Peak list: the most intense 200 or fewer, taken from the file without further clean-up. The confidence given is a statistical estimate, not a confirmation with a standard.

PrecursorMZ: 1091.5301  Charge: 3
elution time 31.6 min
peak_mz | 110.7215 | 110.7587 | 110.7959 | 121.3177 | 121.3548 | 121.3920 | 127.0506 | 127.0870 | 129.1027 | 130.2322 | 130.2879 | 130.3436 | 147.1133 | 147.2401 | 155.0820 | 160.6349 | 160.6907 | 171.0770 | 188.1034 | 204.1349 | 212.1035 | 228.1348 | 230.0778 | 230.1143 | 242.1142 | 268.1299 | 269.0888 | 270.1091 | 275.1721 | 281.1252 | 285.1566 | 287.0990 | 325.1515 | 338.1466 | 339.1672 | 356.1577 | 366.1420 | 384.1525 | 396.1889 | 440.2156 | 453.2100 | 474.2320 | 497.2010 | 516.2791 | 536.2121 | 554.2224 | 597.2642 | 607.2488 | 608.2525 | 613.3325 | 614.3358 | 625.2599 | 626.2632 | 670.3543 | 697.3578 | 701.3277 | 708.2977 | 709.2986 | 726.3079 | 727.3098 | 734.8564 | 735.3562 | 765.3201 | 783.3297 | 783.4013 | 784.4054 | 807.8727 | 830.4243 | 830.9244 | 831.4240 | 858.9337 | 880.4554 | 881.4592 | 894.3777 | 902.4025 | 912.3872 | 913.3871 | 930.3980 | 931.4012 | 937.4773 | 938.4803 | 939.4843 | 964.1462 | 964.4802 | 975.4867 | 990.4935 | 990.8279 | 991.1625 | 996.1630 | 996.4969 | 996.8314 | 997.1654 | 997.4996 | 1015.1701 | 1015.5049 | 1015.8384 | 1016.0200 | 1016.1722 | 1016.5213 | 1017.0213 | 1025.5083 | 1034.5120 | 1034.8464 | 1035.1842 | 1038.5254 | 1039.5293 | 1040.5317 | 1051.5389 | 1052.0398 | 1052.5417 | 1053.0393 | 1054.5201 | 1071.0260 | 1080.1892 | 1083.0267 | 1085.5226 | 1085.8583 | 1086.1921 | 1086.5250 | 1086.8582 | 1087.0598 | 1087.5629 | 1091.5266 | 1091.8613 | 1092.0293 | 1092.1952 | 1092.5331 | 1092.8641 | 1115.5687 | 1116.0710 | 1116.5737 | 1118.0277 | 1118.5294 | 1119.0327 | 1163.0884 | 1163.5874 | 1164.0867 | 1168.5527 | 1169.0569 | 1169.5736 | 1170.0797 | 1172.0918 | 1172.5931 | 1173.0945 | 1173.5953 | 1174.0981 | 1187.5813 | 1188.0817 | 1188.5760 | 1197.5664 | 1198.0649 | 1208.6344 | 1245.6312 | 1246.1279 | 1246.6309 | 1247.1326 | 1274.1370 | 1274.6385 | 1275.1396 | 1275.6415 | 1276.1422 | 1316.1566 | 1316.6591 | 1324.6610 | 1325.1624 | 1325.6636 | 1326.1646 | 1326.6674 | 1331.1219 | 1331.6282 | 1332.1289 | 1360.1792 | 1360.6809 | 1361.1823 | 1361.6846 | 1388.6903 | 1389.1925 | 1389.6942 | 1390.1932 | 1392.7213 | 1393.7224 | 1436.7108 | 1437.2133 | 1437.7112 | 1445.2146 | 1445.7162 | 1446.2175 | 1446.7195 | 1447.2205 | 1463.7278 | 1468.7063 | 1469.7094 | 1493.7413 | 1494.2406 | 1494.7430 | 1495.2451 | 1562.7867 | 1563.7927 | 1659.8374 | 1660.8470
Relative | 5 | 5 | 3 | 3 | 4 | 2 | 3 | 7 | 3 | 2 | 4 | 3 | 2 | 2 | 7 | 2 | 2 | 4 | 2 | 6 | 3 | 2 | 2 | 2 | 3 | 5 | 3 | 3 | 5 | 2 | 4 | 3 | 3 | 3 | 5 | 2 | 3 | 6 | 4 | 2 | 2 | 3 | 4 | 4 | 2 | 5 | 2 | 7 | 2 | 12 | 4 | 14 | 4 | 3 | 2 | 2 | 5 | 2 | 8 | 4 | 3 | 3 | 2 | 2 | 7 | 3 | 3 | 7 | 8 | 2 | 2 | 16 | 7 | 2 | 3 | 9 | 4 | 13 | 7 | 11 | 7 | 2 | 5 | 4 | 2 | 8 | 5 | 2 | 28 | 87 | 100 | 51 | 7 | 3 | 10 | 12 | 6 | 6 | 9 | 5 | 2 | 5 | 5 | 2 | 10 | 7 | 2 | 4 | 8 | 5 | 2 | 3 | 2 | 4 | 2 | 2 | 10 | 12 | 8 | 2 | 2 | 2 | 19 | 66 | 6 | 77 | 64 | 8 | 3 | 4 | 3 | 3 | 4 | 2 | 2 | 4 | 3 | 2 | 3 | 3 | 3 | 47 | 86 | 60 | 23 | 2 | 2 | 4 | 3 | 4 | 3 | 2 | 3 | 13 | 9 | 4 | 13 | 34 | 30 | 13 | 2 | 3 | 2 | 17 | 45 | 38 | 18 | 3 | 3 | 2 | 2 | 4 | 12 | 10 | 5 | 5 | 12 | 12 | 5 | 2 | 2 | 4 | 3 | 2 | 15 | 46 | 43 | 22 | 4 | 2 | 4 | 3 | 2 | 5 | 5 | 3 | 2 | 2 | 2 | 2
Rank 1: GDGGPP(+15.99)GATGFP(+15.99)GAAGRTGPP(+15.99)GPSGITGPP(+15.99)GPP(+15.99)GAAGK, favoured
Neutral mass: 3271.568 Da
Peak identities:
y(1): 147.11
y(2): 204.13
y(3): 275.17
y(6): 516.28
y(7): 613.33
y(8): 670.35
y(9): 783.40
y(10): 880.46
y(11): 937.48
y(12): 1038.53
y(14): 1208.63
y(16): 1392.72
y(18): 1562.79
y(19): 1659.84
y(19)^2+: 830.42
y(20)^2+: 858.93
y(23)^2+: 1016.02
y(24)^2+: 1051.54
y(25)^2+: 1087.06
y(26)^2+: 1115.57
y(27)^2+: 1172.09
y(28)^2+: 1245.63
y(29)^2+: 1274.14
y(30)^2+: 1324.66
y(31)^2+: 1360.18
y(32)^2+: 1388.69
y(33)^2+: 1445.21
y(34)^2+: 1493.74
y(35)^3+: 1015.17
b(3): 230.08
b(4): 287.10
b(5): 384.15
b(6): 497.20
b(7): 554.22
b(8): 625.26
b(9): 726.31
b(10): 783.33
b(11): 930.40
b(26)^2+: 1118.03
b(27)^2+: 1168.55
y(1)-18: 129.10
y(27)-18^2+: 1163.09
y(27)-17^2+: 1163.59
y(30)-17^2+: 1316.16
y(33)-17^2+: 1436.71
b(4)-18: 269.09
b(5)-18: 366.14
b(7)-18: 536.21
b(8)-18: 607.25
b(9)-18: 708.30
b(10)-18: 765.32
b(11)-18: 912.39
a(5): 356.16
a(8): 597.26
a(11): 902.40
parent-18^3+: 1085.52
parent-17^3+: 1085.86
parent^3+: 1091.53
int. GGP: 212.10
int. GAT: 230.11
int. P(+15.99)GA: 242.11
int. GPP(+15.99): 268.13
int. GGPP(+15.99): 325.15
int. PP(+15.99)GA: 339.17
int. PP(+15.99)GAT: 440.22
b(8)-18 M+1: 608.25
y(7) M+1: 614.34
b(8) M+1: 626.26
b(9)-18 M+1: 709.30
b(9) M+1: 727.31
y(9) M+1: 784.41
y(19)^2+ M+1: 830.92
y(19)^2+ M+2: 831.42
y(10) M+1: 881.46
b(11)-18 M+1: 913.39
b(11) M+1: 931.40
y(11) M+1: 938.48
y(11) M+2: 939.48
y(23)^2+ M+1: 1016.52
y(23)^2+ M+2: 1017.02
y(12) M+1: 1039.53
y(12) M+2: 1040.53
y(24)^2+ M+1: 1052.04
y(24)^2+ M+2: 1052.54
y(24)^2+ M+3: 1053.04
parent-17^3+ M+1: 1086.19
parent-17^3+ M+2: 1086.53
parent-17^3+ M+3: 1086.86
y(25)^2+ M+1: 1087.56
parent^3+ M+1: 1091.86
parent^3+ M+2: 1092.20
parent^3+ M+3: 1092.53
y(26)^2+ M+1: 1116.07
y(26)^2+ M+2: 1116.57
b(26)^2+ M+1: 1118.53
b(26)^2+ M+2: 1119.03
y(27)-17^2+ M+1: 1164.09
b(27)^2+ M+1: 1169.06
y(27)^2+ M+1: 1172.59
y(27)^2+ M+2: 1173.09
y(27)^2+ M+3: 1173.60
y(29)^2+ M+1: 1274.64
y(29)^2+ M+2: 1275.14
y(29)^2+ M+3: 1275.64
y(30)-17^2+ M+1: 1316.66
y(30)^2+ M+1: 1325.16
y(30)^2+ M+2: 1325.66
y(30)^2+ M+3: 1326.16
y(31)^2+ M+1: 1360.68
y(31)^2+ M+2: 1361.18
y(31)^2+ M+3: 1361.68
y(32)^2+ M+1: 1389.19
y(32)^2+ M+2: 1389.69
y(32)^2+ M+3: 1390.19
y(16) M+1: 1393.72
y(33)-17^2+ M+1: 1437.21
y(33)-17^2+ M+2: 1437.71
y(33)^2+ M+1: 1445.72
y(33)^2+ M+2: 1446.22
y(33)^2+ M+3: 1446.72
y(34)^2+ M+1: 1494.24
y(34)^2+ M+2: 1494.74
y(34)^2+ M+3: 1495.25
y(18) M+1: 1563.79
y(19) M+1: 1660.85

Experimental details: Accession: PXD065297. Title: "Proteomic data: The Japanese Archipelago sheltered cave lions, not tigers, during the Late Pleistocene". Experimental condition: organism: Panthera leo; material: bone; setting: modern museum specimen; extract: ammonium bicarbonate extraction, trypsin digestion. The protein sample was treated with trypsin for digestion. Instrument = Orbitrap Exploris 480; fragmentation = HCD.